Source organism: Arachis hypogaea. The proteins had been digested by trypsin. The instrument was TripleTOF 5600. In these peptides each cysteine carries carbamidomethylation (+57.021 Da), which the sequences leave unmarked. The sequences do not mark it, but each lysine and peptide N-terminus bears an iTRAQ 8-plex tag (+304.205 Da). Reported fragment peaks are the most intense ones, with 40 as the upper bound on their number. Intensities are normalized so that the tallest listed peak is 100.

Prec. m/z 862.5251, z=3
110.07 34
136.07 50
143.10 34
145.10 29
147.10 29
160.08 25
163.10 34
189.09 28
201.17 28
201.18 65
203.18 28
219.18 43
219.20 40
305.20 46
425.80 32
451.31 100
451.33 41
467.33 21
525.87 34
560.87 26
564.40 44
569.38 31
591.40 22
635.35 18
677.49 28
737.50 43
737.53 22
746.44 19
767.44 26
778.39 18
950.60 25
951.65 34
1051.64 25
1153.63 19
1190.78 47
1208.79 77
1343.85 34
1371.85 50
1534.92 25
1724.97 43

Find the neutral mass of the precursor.
Mass (neutral) 2584.553 Da, computed as (m/z − 1.00728) × 3.

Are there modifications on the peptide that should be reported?
No modification to report.

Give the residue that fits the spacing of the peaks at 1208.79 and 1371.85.
The difference is 163.06, which corresponds to tyrosine (Y), residue mass 163.06.

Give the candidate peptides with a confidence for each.
  KLTVSAYYTSGEIIK: 0.99

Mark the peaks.
mz,ion
451.31,y1
1208.79,b6
1371.85,b7
1190.78,b6-H2O
564.40,y2
737.50,b1
951.65,b3
525.87,b4^2
1343.85,a7
425.80,b2^2
569.38,b5^2
677.49,y3
560.87,b5-NH3^2
1534.92,b8
1051.64,y7
950.60,y6

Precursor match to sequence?
That is an error of +11.2 ppm, since the calculated m/z is 862.5154.

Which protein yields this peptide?
Legume lectin domain-containing protein (Ahy_B09g098661, A0A444XRU7), residues 212 to 226.

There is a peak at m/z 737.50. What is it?
The m/z 737.50 peak is b1, meaning the first residue (K), charge 1+.